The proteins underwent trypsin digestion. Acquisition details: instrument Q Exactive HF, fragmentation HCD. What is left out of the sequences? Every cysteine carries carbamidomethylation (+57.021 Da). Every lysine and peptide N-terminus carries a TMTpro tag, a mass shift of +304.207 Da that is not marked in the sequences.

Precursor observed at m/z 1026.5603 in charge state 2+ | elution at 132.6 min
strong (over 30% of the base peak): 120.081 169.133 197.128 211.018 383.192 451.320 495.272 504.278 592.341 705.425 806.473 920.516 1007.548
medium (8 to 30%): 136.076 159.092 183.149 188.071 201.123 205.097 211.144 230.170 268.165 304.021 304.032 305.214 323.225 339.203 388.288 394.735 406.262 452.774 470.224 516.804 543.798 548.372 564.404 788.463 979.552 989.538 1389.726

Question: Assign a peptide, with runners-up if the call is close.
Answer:
- TWITNSPVADLFVVW [99%]

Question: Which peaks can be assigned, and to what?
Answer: imm. F 120.081, imm. W 159.092, y1 205.097, int PVA 268.165, cleaved tag 305.214, int PVAD 383.192, b1 406.262, b2 592.341, b3 705.425, b4-18 788.463, b4 806.473, b5 920.516, a6 979.552, b6-18 989.538, b6 1007.548, b10 1389.726